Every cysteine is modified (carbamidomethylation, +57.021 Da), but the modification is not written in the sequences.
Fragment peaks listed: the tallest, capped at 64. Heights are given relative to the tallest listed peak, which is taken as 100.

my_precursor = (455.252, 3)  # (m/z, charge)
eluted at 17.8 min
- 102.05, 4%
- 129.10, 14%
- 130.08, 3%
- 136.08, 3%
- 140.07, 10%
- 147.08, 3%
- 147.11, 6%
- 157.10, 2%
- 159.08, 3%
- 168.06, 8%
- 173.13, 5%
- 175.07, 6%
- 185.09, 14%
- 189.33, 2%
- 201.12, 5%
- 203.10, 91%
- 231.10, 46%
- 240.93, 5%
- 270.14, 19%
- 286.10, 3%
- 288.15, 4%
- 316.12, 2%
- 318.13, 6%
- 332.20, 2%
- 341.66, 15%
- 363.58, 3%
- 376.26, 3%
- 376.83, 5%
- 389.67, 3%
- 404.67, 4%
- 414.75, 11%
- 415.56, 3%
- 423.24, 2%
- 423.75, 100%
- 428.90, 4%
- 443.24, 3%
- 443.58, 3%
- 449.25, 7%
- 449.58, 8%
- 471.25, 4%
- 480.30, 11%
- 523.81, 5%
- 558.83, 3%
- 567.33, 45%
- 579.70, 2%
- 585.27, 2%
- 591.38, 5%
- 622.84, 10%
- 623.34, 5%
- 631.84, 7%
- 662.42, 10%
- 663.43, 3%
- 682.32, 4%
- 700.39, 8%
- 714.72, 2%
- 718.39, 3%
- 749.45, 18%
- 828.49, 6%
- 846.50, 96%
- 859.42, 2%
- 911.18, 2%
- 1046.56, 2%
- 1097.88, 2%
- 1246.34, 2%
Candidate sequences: {"TESSLPSASKTKK": 0.99}
Modifications: none; Elemental formula: C57H102N16O22; Theoretical neutral mass: 1362.7355 Da; Bond coverage: 10 of 12; Protein match: Myosin-11 (MYH11, P35749); Protein positions: 635-647; Protein's organism: Homo sapiens; Measured neutral mass: 1362.734 Da; Order not fixed by the main ion series: S9-K10, T11-K12
Labelled peaks: 147.11 y1; 376.26 y3; 591.38 y5; 662.42 y6; 749.45 y7; 846.50 y8; 423.75 y8^2; 480.30 y9^2; 523.81 y10^2; 567.33 y11^2; 631.84 y12^2; 231.10 b2; 129.10 y1-H2O; 130.08 y1-NH3; 828.49 y8-H2O; 414.75 y8-H2O^2; 622.84 y12-H2O^2; 623.34 y12-NH3^2; 203.10 a2; 449.25 precursor-H2O^3; 449.58 precursor-NH3^3; 157.10 internal PS-CO; 159.08 internal SA; 173.13 internal SL-CO; 175.07 internal SS; 185.09 internal PS; 201.12 internal SL; 270.14 internal SSL-H2O; 288.15 internal SSL; 471.25 internal PSASK; 102.05 imm. E

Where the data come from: This one is from Homo sapiens. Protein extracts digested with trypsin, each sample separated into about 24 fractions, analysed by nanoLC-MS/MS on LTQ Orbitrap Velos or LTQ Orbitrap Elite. Fragmentation method: HCD.